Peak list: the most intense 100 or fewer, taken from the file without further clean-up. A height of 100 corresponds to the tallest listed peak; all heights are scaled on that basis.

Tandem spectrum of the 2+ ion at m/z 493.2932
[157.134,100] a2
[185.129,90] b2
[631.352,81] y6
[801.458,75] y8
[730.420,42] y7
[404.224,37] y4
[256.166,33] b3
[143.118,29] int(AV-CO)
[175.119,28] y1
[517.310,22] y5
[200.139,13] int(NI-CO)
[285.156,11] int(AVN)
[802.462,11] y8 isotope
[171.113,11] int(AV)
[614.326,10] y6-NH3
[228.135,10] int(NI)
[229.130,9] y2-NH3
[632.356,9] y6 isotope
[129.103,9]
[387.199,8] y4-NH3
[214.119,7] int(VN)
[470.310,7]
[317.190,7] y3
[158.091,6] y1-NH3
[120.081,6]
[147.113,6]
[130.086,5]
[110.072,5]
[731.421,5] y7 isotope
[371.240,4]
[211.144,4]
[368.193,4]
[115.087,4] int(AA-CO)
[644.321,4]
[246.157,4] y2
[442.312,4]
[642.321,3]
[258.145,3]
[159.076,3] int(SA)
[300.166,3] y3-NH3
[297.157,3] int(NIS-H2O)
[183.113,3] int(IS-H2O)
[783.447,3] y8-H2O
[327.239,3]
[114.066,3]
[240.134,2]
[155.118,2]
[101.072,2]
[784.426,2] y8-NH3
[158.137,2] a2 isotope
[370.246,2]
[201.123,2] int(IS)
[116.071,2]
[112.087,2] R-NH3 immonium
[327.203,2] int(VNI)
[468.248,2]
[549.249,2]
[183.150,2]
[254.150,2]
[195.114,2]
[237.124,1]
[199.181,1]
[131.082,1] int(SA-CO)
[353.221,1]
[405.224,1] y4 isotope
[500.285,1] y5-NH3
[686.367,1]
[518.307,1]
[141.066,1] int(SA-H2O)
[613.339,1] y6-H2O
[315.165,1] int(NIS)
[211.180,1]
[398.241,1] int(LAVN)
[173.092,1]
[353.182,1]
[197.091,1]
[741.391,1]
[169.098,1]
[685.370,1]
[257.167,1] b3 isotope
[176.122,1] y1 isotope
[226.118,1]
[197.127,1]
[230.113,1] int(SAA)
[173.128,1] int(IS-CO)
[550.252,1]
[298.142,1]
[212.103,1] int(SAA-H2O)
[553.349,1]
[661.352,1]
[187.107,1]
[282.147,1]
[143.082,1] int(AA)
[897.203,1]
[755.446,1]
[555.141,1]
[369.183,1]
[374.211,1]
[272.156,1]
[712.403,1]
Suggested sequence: ALAVNISAAR
Confidence in the match: 0.99
Calculated mass: 984.5716 Da; Backbone bonds with an ion: 8 of 9; Taxon: Homo sapiens; Order not shown by the fragments: A1-L2

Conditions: The analysed material came from Homo sapiens. Sample conditions: strain: HUVEC (primary human umbilical vein endothelial cells); material: endothelial cells; extract: cytoplasmic protein fraction; treatment: untreated control; method: Q Exactive, data-dependent acquisition, label-free. Ion dissociation was performed by HCD.